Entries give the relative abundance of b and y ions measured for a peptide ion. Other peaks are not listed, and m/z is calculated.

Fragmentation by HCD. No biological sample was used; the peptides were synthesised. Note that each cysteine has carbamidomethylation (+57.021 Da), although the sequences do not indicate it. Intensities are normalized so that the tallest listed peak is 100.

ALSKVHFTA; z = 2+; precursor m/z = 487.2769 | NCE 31
185.128 52 b2
191.103 35 y2
318.695 14 b6^2+
392.229 11 b7^2+
395.216 24 y7^2+
442.753 23 b8^2+
451.758 17 y8^2+
475.230 25 y4
499.324 11 b5
636.383 66 b6
702.393 16 y6
783.451 17 b7
789.425 100 y7

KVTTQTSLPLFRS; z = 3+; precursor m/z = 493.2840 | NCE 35
106.050 5 y1
228.171 2 b2
262.151 3 y2
279.666 3 b5^2+
310.182 52 y5^2+
329.218 3 b3
330.190 2 b6^2+
409.219 19 y3
430.266 4 b4
522.303 21 y4
558.325 6 b5
619.356 100 y5
659.372 3 b6
732.440 5 y6
746.404 11 b7
819.472 3 y7
859.488 3 b8

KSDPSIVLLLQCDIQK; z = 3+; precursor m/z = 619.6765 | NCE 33
147.113 24 y1
275.171 22 y2
314.669 3 b6^2+
331.161 12 b3
332.160 4 y5^2+
364.203 36 b7^2+
388.255 17 y3
396.189 9 y6^2+
420.745 29 b8^2+
452.731 14 y7^2+
477.287 9 b9^2+
503.282 17 y4
509.273 4 y8^2+
515.246 11 b5
533.829 2 b10^2+
565.816 2 y9^2+
628.330 70 b6
663.313 60 y5
677.874 1 b12^2+
727.398 100 b7
791.372 67 y6
840.483 78 b8
904.456 60 y7
953.567 38 b9
1017.540 22 y8
1066.651 4 b10
1130.624 7 y9

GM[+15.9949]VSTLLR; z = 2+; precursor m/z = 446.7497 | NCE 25
175.119 6 y1
205.064 66 b2
288.203 4 y2
304.133 14 b3
391.165 3 b4
401.287 5 y3
418.239 5 y7^2+
502.335 17 y4
589.367 83 y5
688.435 100 y6